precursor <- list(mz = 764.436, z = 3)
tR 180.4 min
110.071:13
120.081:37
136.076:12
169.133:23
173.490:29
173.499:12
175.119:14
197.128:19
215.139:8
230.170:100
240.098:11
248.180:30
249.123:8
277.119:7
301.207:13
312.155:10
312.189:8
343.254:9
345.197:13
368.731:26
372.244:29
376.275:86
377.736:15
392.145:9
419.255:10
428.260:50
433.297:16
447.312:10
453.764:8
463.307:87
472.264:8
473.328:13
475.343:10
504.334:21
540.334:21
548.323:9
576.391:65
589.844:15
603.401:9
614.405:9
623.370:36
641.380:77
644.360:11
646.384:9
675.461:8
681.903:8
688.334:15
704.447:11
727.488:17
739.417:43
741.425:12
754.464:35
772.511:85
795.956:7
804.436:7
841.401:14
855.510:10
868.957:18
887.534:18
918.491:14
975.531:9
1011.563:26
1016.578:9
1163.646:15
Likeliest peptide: (tmt)-AAPATITSSVFEDPVISK(tmt), 99%
Mods: a TMT 6/10/11-plex tag on the N-terminus and a TMT 6/10/11-plex tag on K18 | Elemental formula: C98[13C]8H173N21[15N]2O32 | Intensity explained: 59% | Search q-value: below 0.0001 | Protein: Small ribosomal subunit protein uS7m (MRPS7, A0A8D1TS65) | Protein's organism: Sus scrofa | Precursor neutral mass: 2290.286 Da
Explained peaks:
110.071:13 ?
120.081:37 immonium F
136.076:12 ?
169.133:23 int(PV-CO)
173.490:29 ?
173.499:12 ?
175.119:14 ?
197.128:19 int(PV)
215.139:8 int(TI)
230.170:100 intact tag
240.098:11 ?
248.180:30 ?
249.123:8 int(FE-CO)
277.119:7 int(FE)
301.207:13 b1
312.155:10 int(DPV)
312.189:8 ?
343.254:9 ?
345.197:13 ?
368.731:26 ?
372.244:29 b2
376.275:86 y1
377.736:15 ?
392.145:9 int(FED)
419.255:10 ?
428.260:50 ?
433.297:16 ?
447.312:10 ?
453.764:8 ?
463.307:87 y2
472.264:8 ?
473.328:13 ?
475.343:10 ?
504.334:21 ?
540.334:21 b4
548.323:9 ?
576.391:65 y3
589.844:15 ?
603.401:9 ?
614.405:9 ?
623.370:36 b5-H2O
641.380:77 b5
644.360:11 ?
646.384:9 ?
675.461:8 y4
681.903:8 ?
688.334:15 ?
704.447:11 ?
727.488:17 ?
739.417:43 ?
741.425:12 ?
754.464:35 b6
772.511:85 y5
795.956:7 ?
804.436:7 ?
841.401:14 ?
855.510:10 b7
868.957:18 ?
887.534:18 y6
918.491:14 ?
975.531:9 ?
1011.563:26 b9-H2O
1016.578:9 y7
1163.646:15 y8

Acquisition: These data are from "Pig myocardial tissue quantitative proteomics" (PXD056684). The sample comes from Sus scrofa domesticus. Cleavage enzyme: trypsin. Run on Orbitrap Fusion, fragmented with HCD.